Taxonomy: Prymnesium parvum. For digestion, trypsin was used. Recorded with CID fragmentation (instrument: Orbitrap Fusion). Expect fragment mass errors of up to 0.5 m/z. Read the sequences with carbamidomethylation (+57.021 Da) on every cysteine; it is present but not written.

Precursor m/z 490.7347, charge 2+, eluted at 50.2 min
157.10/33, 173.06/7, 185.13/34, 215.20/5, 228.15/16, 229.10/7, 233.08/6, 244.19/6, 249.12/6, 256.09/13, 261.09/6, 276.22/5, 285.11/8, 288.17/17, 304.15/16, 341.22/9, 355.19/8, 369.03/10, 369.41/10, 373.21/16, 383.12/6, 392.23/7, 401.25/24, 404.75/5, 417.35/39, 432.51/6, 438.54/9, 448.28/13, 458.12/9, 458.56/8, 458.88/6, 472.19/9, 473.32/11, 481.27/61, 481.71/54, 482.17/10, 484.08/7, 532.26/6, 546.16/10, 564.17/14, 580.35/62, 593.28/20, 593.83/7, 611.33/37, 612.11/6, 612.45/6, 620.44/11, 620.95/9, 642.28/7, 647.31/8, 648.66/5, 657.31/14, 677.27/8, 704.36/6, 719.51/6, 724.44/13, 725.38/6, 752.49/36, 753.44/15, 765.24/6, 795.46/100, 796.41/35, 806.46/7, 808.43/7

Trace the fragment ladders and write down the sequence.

The uncharged mass of the precursor at m/z 490.7347 (2+) is 979.455 Da.

Beginning at water plus a proton (19.018), read the y ions from the C-terminus:
y2 304.15: +285.13 = a gap that could be E + R, or V + W
y3 417.35: +113.20 = L/I
y4 580.35: +163.00 = Y
y6 808.43: +228.08 = a gap that could be D + L/I, or E + V, or M + P, or N + N
End of the y ladder to MH+: 172.03 = a gap that could be A + T, or D + G

b-ion ladder, read starting at the N-terminus, from a single proton (1.007):
b2 173.06: +172.05 = a gap that could be A + T, or D + G
b3 288.17: +115.11 = D
b4 401.25: +113.08 = L/I
b5 564.17: +162.92 = Y
b6 677.27: +113.10 = L/I
b7 806.46: +129.19 = E
MH+ - H2O - last b ion: 155.99 = R

So far the sequence reads (172.05 Da)DLYLER, with masses in place of the unread parts. Leu and Ile weigh the same, so both are written L.

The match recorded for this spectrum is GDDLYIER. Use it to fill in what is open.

172.05: GD, 172.048 by calculation
Total: 979.461 Da calculated, 979.455 Da from the precursor.

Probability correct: 99%
Assignments:
y1-H2O+	157.10
b2+	173.06
b3+	288.17
y2+	304.15
a4+	373.21
b4-H2O+	383.12
b4+	401.25
y6++	404.75
y3+	417.35
precursor-H2O++	481.27
b5+	564.17
y4+	580.35
b6+	677.27
b7+	806.46
y6+	808.43